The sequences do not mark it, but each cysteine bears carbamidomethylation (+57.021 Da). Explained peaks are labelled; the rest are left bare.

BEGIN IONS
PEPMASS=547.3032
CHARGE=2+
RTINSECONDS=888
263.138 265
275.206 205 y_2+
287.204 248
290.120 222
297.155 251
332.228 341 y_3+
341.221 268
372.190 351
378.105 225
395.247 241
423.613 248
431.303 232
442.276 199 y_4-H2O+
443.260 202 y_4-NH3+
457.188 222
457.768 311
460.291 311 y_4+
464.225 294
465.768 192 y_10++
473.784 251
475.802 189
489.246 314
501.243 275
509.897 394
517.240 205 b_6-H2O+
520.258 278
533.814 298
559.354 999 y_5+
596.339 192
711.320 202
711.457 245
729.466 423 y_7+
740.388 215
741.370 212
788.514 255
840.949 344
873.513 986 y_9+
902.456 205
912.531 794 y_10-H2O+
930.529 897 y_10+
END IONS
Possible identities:
- YGSGGLVQGKK, probability 99%
PTMs: none | Calculated monoisotopic mass: 1092.5928 Da | Error: -0.8 ppm | Intensity explained: 44% | Cleavages seen: 7 of 10 | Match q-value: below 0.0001 | Organism: Escherichia coli | Observed mass: 1092.592 Da | Order not shown by the fragments: S3-G4, G5-L6

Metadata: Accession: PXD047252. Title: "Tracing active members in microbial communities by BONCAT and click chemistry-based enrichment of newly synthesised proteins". Species in the dataset: Saccharomyces cerevisiae and Escherichia coli str. K-12 substr. W3110. The study develops a workflow to enrich newly synthesised proteins labelled by BONCAT (azidohomoalanine) using click chemistry and streptavidin affinity capture for metaproteomics. It was tested on a mixture of AHA-labelled E. coli shifted from glucose to lactose and unlabelled yeast. It was then applied to a laboratory biogas reactor community shifted from glucose to ethanol. Sample details: extract: newly synthesised protein eluate (amino acid-blocked streptavidin beads). Proteolytic enzyme: trypsin. Analysis was carried out on Bruker Daltonics timsTOF series.